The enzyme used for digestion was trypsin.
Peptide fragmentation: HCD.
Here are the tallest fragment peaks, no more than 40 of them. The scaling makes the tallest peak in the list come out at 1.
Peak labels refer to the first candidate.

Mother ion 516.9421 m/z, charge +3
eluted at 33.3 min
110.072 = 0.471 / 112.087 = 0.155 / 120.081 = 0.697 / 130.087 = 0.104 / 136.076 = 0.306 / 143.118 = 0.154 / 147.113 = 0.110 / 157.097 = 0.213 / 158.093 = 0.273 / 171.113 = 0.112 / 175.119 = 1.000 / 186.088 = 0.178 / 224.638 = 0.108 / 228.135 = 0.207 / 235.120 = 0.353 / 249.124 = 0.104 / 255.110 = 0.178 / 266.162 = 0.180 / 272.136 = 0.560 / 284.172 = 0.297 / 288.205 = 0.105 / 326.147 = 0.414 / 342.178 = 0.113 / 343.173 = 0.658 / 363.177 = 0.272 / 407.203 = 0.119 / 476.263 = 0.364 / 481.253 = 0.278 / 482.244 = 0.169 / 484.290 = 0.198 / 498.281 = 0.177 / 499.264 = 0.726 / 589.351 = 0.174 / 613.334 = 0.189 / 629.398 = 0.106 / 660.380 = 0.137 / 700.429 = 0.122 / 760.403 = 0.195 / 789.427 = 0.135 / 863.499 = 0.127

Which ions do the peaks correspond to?
m/z 120.081: imm. F
m/z 110.072: imm. H
m/z 476.263: b4
m/z 235.120: b2
m/z 284.172: y2
m/z 363.177: b3
m/z 484.290: y4
m/z 760.403: y6
m/z 613.334: y5
m/z 266.162: y2-H2O
m/z 589.351: b5
m/z 660.380: b6
m/z 789.427: b7
m/z 147.113: y1
m/z 130.087: y1-NH3

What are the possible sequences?
PHQLLAEFESIHK
Reliability: 99%